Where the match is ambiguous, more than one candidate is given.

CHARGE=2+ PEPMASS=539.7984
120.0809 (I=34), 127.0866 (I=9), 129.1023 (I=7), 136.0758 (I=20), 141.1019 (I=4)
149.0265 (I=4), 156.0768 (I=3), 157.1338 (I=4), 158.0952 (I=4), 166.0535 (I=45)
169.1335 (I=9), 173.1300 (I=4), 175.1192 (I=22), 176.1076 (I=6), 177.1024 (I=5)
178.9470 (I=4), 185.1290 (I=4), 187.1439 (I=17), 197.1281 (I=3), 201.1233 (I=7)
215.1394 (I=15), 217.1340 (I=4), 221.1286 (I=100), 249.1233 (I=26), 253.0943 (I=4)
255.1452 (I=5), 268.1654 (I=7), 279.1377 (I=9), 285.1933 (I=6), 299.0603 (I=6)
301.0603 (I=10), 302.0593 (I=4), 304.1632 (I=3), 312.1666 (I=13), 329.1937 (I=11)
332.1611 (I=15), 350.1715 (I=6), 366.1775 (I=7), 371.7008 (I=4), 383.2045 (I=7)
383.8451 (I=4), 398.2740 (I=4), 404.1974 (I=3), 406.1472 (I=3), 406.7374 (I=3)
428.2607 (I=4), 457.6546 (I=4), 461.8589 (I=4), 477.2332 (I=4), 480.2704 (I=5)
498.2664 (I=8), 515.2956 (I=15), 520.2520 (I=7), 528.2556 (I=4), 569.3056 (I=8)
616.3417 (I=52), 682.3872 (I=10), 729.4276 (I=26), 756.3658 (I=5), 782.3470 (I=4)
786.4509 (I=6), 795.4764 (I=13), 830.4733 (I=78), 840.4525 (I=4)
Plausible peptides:
- TFTITSVGPR, 99%
PTMs: none
Explained intensity: 61%
Bond coverage: 7 of 9
Taxon: Salpingoeca rosetta
Precursor neutral mass: 1077.582 Da
Identified fragments: imm(F) at 120.0809; y(1)-NH3+ at 158.0952; y(1)+ at 175.1192; int TI-CO at 187.1439; int TI-H2O at 197.1281; int TI at 215.1394; a(2)+ at 221.1286; b(2)+ at 249.1233; y(2)-NH3+ at 255.1452; y(3)-NH3+ at 312.1666; y(3)+ at 329.1937; b(3)-H2O+ at 332.1611; b(3)+ at 350.1715; y(8)-H2O++ at 406.7374; y(4)+ at 428.2607; y(9)-H2O++ at 480.2704; y(5)-NH3+ at 498.2664; y(5)+ at 515.2956; y(6)+ at 616.3417; y(7)+ at 729.4276; y(8)+ at 830.4733

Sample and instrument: Digestion was done with trypsin.